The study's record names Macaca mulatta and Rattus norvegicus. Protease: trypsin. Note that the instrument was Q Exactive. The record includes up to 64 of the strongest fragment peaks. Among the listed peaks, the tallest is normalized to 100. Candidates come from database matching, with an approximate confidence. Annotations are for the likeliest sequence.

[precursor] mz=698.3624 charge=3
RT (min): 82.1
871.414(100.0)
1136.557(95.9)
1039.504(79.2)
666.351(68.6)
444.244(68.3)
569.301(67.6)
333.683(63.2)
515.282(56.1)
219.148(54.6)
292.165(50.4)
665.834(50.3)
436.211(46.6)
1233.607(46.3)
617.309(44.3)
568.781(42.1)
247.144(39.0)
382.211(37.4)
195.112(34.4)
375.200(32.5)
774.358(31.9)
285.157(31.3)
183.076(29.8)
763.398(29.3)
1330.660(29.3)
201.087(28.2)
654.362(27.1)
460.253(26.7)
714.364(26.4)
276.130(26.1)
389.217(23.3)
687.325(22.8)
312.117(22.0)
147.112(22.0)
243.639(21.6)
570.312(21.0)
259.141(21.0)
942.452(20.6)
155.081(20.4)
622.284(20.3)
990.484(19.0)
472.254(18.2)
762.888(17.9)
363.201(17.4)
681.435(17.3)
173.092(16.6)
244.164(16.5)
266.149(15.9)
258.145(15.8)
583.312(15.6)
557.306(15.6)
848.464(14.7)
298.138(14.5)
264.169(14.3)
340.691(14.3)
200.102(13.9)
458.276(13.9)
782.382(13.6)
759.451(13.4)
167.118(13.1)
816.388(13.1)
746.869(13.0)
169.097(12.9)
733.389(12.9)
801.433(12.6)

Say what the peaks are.
| m/z | ion |
|---|---|
| 147.112 | y1 |
| 167.118 | int PP-CO |
| 169.097 | int PA |
| 173.092 | int AE-CO |
| 183.076 | int AE-H2O |
| 195.112 | int PP |
| 201.087 | int AE |
| 219.148 | a2 |
| 247.144 | b2 |
| 258.145 | y5^2 |
| 266.149 | int PPA |
| 292.165 | int PPP |
| 298.138 | int PAE |
| 363.201 | int PPPA |
| 375.200 | b3 |
| 389.217 | int PPPP |
| 436.211 | y9^2 |
| 444.244 | y4 |
| 460.253 | int PPPPA |
| 472.254 | b4 |
| 515.282 | y5 |
| 557.306 | int PPPPPA |
| 568.781 | y12^2 |
| 569.301 | b5 |
| 617.309 | y13^2 |
| 665.834 | y14^2 |
| 687.325 | y7 |
| 714.364 | y15^2 |
| 762.888 | y16^2 |
| 774.358 | y8 |
| 871.414 | y9 |
| 942.452 | y10 |
| 1039.504 | y11 |
| 1136.557 | y12 |
| 1233.607 | y13 |
| 1330.660 | y14 |

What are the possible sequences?
VFQPPPPPPPPAPSGDAPAEK (firm)

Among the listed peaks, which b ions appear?
b2, b3, b4 and b5.